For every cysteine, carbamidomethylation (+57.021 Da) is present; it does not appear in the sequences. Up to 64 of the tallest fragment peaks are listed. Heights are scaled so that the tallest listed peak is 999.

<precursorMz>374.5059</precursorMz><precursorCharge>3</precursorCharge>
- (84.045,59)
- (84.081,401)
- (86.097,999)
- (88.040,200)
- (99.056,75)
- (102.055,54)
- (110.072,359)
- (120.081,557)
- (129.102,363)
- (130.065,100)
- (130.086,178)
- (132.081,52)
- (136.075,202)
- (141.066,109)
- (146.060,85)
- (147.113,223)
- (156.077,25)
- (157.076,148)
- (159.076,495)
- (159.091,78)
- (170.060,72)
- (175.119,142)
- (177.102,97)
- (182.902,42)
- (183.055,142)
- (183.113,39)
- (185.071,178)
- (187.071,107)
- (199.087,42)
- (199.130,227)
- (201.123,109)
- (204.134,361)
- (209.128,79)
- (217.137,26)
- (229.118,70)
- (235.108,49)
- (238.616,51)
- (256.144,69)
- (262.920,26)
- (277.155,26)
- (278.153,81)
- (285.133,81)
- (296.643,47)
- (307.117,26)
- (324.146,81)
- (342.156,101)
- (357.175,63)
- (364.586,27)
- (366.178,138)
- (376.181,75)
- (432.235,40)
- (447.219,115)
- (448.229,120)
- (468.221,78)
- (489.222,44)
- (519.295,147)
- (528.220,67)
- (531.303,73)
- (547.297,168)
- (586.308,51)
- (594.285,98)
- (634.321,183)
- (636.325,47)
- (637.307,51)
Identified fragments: 147.11 y1; 204.13 y2; 376.18 y4; 447.22 y5; 594.29 y6; 366.18 y7++; 468.22 y9++; 187.07 b2; 528.22 b5; 129.10 y1-H2O; 130.09 y1-NH3; 357.18 y7-H2O++; 88.04 a1; 159.08 a2; 342.16 int(GFH); 489.22 int(GFHF); 84.08 Imm-K-NH3; 110.07 Imm-H; 120.08 Imm-F
Leading candidate: DAGFHFAGDGK [99%]
Chemical formula: C50H68N14O16
Calculated mass: 1120.4938 Da
Precursor mass error: +1.9 ppm
Organism: Homo sapiens
Order not fixed by the main ion series: D1-A2, G3-F4, G8-D9

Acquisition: The analysed material came from Homo sapiens. Acquired with HCD fragmentation.